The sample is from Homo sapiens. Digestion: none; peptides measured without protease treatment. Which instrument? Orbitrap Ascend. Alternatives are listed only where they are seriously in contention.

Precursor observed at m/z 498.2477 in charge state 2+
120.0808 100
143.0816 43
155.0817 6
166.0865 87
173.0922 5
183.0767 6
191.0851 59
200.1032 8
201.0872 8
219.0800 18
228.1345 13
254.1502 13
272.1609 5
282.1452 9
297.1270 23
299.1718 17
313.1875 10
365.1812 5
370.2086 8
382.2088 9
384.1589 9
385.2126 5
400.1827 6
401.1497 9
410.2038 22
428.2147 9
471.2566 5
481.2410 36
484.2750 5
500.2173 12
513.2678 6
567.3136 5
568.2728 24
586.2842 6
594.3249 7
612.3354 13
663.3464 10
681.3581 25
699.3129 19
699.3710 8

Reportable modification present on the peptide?
No reportable modification.

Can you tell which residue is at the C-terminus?
That is phenylalanine (F).

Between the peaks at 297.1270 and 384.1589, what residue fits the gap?
Difference 87.0319, in line with serine (S) (residue mass 87.0320).

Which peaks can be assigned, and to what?
y1 +F	166.0865
y2 +M	297.1270
y3 +S	384.1589
b2 +EA	201.0872
b4 +VQ	428.2147
b6 +AI	612.3354
b7 +S	699.3710
b2-H2O	183.0767
b3-H2O	282.1452
b4-H2O	410.2038
b5-H2O	481.2410
b6-H2O	594.3249
b7-H2O	681.3581
a2	173.0922
a3	272.1609
SM-CO internal	191.0851
QA internal	200.1032
SM internal	219.0800
VQ internal	228.1345
AVQ internal	299.1718
QAI internal	313.1875
AVQA internal	370.2086
F immonium	120.0808

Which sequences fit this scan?
EAVQAISMF - near certain, 99%

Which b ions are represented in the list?
b2, b4, b6 and b7.

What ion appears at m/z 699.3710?
m/z 699.3710 is due to b7, that is, the first 7 residues (EAVQAIS), charge 1+.